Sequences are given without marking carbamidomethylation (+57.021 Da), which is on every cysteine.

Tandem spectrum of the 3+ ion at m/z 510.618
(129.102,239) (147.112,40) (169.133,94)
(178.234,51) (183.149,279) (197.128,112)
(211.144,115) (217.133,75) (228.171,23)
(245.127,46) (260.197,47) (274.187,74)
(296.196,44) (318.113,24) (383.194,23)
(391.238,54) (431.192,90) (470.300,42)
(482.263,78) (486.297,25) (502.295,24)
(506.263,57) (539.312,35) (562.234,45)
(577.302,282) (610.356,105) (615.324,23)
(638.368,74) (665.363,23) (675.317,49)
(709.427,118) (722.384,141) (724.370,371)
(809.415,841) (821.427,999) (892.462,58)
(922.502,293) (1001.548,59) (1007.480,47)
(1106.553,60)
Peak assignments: 147.112 = y1, 260.197 = y2, 391.238 = y3, 506.263 = y4, 577.302 = y5, 724.370 = y6, 821.427 = y7, 892.462 = y8, 1007.480 = y9, 1106.553 = y10, 228.171 = b2, 709.427 = b7, 129.102 = y1-H2O, 211.144 = b2-NH3, 169.133 = int PV-CO, 197.128 = int PV, 217.133 = int PF-CO, 245.127 = int PF, 296.196 = int PVV, 318.113 = int ADM, 383.194 = int VDAP, 431.192 = int DAPF, 482.263 = int PVVDA, 562.234 = int PFADM, 675.317 = int PFADML
Match: VKPVVDAPFADMLK
Confidence: firm, 99%
Modified residues: none; Chemical formula: C71H116N16O19S; Bonds covered: 11 of 13; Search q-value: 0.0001; Organism: Trichoplusia ni; Precursor neutral mass: 1528.832 Da; Order not fixed by the main ion series: V1-K2, P3-V4

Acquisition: Organisms in this study: Spodoptera frugiperda and Trichoplusia ni. The peptides result from digestion with trypsin. Charge deconvolution was applied to those fragments whose charge was readable.